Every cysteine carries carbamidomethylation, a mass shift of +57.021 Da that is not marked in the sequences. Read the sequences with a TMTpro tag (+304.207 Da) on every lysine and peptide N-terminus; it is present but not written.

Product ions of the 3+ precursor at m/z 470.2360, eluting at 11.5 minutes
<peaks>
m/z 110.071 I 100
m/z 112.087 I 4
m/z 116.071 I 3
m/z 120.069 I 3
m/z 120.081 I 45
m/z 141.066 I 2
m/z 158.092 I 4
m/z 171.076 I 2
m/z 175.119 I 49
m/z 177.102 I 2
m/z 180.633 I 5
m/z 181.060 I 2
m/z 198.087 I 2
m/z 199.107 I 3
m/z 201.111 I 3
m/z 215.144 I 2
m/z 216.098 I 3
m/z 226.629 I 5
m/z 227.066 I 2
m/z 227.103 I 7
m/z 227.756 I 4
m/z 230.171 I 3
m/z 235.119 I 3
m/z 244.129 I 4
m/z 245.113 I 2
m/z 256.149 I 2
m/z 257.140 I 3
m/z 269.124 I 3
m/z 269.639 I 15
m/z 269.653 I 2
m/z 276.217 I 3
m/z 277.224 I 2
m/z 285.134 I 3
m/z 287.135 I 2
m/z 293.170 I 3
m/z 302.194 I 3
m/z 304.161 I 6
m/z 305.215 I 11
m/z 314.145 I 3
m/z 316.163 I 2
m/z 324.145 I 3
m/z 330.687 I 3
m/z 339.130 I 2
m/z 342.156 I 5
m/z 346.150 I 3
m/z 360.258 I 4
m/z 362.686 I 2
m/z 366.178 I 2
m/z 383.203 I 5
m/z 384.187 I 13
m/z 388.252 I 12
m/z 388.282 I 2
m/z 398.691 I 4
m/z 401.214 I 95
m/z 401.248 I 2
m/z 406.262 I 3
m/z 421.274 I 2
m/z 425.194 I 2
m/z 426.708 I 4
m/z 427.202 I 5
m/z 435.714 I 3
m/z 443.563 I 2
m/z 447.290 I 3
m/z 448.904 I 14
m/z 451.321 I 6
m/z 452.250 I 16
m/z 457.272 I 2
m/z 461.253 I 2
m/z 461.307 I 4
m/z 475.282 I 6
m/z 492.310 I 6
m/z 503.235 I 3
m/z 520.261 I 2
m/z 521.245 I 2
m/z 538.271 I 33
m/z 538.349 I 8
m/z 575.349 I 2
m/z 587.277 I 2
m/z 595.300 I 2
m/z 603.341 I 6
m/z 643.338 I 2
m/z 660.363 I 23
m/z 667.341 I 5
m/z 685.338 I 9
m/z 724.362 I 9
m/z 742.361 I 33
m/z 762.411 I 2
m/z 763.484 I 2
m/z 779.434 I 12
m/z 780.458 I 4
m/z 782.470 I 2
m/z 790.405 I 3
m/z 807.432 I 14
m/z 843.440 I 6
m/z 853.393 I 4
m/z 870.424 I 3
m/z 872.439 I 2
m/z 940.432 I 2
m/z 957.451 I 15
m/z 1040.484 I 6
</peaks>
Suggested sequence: M[Oxidation]SQGFHPER
Probability: 99%
Mods: oxidation on M1 | Monoisotopic mass: 1407.6890 Da | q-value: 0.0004 | Species: Homo sapiens
Ions assigned:
  110.071 imm(H)
  112.087 imm(R-NH3)
  120.081 imm(F)
  158.092 y1-NH3
  175.119 y1
  198.087 int. SQ-H2O
  199.107 int. PE-CO
  201.111 y3^2+
  216.098 int. SQ
  227.103 int. PE
  235.119 int. HP
  257.140 int. FH-CO
  269.639 y4^2+
  285.134 int. FH
  287.135 y2-NH3
  304.161 y2
  305.215 cleaved tag
  342.156 int. GFH
  383.203 y3-H2O
  384.187 y3-NH3
  401.214 y3
  426.708 y7-H2O^2+
  427.202 y7-NH3^2+
  435.714 y7^2+
  448.904 p-CH4SO^3+
  452.250 b1
  475.282 b2-CH4SO
  520.261 y4-H2O
  521.245 y4-NH3
  538.271 y4
  603.341 b3-CH4SO
  660.363 b4-CH4SO
  667.341 b3
  685.338 y5
  724.362 b4
  742.361 y6
  807.432 b5-CH4SO
  853.393 y7-NH3
  870.424 y7
  940.432 y8-NH3
  957.451 y8

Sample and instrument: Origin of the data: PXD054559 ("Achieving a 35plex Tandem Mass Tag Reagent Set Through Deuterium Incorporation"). This one is from Homo sapiens. Recorded for this sample: material: cells. For digestion, trypsin was used. Fragment ions were generated by HCD.